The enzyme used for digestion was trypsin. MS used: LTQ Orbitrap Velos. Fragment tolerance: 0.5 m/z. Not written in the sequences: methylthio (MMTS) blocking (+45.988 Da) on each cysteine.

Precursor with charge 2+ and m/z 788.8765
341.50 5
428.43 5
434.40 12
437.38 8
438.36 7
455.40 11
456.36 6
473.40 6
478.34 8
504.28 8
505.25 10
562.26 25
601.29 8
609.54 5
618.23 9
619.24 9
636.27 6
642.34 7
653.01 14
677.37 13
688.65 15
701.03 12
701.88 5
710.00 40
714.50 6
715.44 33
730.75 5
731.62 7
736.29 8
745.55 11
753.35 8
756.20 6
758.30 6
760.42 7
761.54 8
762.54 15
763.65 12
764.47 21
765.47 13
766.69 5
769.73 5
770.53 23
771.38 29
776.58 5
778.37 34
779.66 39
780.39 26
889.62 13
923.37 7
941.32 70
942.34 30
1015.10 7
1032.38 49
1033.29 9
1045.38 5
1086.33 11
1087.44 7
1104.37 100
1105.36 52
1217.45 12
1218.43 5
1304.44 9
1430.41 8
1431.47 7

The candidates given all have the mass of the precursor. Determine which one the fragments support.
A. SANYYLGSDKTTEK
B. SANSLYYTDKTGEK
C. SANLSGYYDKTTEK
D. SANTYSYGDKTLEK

(B)
Matched b and y ions: 8 for A, 17 for B, 9 for C and 8 for D.

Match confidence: near certain, 99%
Ion assignments: {"1104.37": "y9", "941.32": "y8", "1105.36": "y9 isotope", "710.00": "y12++", "779.66": "prec-H2O++", "778.37": "y7", "942.34": "y8 isotope", "771.38": "a7", "562.26": "y5", "653.01": "y11++", "677.37": "y6", "434.40": "y4", "701.03": "y12-H2O++", "1217.45": "y10", "745.55": "y13++", "618.23": "b6-H2O", "1304.44": "y11", "1430.41": "b13", "1431.47": "b13 isotope", "760.42": "y7-H2O", "923.37": "y8-H2O", "636.27": "b6", "473.40": "b5", "1218.43": "y10 isotope", "609.54": "y10++"}